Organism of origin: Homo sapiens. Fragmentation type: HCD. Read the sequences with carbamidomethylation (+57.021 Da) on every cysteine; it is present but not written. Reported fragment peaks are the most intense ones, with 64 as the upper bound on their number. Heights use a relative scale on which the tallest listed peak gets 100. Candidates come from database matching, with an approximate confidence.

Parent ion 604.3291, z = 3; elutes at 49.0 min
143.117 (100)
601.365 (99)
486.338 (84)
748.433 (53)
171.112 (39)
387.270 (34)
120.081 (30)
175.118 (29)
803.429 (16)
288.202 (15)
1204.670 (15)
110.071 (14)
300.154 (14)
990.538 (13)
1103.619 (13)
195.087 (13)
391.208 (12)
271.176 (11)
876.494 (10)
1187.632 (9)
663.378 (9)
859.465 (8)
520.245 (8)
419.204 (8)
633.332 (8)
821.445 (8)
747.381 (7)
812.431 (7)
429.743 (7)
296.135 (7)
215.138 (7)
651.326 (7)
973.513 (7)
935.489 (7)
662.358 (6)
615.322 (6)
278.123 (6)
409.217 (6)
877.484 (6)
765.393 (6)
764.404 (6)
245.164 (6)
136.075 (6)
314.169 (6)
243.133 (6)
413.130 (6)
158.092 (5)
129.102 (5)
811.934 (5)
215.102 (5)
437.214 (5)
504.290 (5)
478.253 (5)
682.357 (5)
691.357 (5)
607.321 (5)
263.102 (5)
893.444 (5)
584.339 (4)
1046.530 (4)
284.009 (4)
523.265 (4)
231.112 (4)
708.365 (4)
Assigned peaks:
ion	m/z
y1 +R	175.118
y2 +I	288.202
y3 +V	387.270
y4 +V	486.338
y5 +D	601.365
y6 +F	748.433
y7 +Q	876.494
y8 +N	990.538
y9 +L	1103.619
y10 +T	1204.670
y15++	877.484
b2 +GL	171.112
b3 +E	300.154
b6 +LGH	607.321
b7 +T	708.365
b8 +L	821.445
b9 +N	935.489
y1-NH3	158.092
y2-NH3	271.176
y5-NH3	584.339
y7-NH3	859.465
y7-H2O++	429.743
y8-NH3	973.513
y10-NH3	1187.632
y11-H2O++	662.358
y12-NH3++	691.357
y14-H2O++	811.934
y14-NH3++	812.431
b10-NH3	1046.530
a2	143.117
internal GH	195.087
internal DV	215.102
internal TL	215.138
internal LE	243.133
internal FD	263.102
internal GHT-H2O	278.123
internal GHT	296.135
internal DVV	314.169
internal LGHT	409.217
internal ELGH	437.214
immonium H	110.071
immonium F	120.081
Proposed peptide: GLELGHTLNQFDVVIR (confidence 99%)
Modified residues: none
Chemical formula: C81H131N23O24
Calculated mass: 1809.9737 Da
Error: -4.6 ppm
Explained intensity: 83%
Bonds covered: 13 of 15
Organism: Homo sapiens
Order taken from the database: L4-H6